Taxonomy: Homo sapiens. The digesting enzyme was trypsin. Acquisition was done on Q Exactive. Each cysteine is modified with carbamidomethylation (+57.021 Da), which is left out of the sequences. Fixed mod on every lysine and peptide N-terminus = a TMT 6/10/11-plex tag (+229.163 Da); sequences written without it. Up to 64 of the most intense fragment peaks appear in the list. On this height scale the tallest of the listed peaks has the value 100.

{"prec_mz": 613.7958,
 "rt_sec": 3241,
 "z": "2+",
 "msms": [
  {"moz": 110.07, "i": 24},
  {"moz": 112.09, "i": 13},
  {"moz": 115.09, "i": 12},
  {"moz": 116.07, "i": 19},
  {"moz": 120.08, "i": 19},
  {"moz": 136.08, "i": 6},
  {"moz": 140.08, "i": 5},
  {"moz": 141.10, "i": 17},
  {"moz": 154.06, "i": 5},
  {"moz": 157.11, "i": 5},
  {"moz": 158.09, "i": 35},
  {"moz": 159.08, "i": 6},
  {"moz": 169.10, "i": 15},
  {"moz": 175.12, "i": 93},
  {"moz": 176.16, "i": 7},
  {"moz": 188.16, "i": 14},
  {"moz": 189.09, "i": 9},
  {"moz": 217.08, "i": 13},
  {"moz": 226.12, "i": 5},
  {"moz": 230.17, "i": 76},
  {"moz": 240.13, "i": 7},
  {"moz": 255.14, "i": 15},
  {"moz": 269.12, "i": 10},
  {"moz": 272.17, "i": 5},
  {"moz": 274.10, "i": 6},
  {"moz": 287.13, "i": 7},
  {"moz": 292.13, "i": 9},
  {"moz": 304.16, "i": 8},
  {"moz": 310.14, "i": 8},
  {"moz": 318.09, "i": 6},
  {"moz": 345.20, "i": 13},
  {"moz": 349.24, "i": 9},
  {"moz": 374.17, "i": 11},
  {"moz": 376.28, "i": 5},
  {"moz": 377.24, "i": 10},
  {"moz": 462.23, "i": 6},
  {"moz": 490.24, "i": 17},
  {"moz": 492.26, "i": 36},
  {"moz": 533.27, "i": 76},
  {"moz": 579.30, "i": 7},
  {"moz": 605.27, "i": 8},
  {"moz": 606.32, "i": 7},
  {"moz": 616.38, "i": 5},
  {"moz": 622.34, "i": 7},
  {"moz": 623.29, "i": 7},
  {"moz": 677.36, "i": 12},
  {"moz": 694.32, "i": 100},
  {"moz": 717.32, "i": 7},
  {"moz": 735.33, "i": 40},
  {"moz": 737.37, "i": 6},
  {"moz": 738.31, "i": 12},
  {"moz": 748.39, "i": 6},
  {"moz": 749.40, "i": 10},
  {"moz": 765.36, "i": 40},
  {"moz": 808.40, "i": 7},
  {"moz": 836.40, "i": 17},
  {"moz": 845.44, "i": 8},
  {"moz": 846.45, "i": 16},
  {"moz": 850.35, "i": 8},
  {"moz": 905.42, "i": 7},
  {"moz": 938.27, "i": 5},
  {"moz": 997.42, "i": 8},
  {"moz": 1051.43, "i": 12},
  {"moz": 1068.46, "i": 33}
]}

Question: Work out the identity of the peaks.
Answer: y1 (175.12), y2 (304.16), y4 (462.23), y5 (533.27), y7 (735.33), y8 (850.35), b1 (377.24), b2 (492.26), b3 (579.30), b4 (694.32), b5 (765.36), b6 (836.40), y1-H2O (157.11), y1-NH3 (158.09), y2-NH3 (287.13), y3-NH3 (374.17), y7-H2O (717.32), b7-H2O (905.42), a1 (349.24), a5 (737.37), a6 (808.40), AS internal (159.08), SQ(deam)-CO internal (189.09), SQ(deam) internal (217.08), SDA internal (274.10), DSD internal (318.09), R-NH3 immonium (112.09), F immonium (120.08), intact tag (230.17)

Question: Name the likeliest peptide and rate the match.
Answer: FDSDAASQ(deam)R (near certain)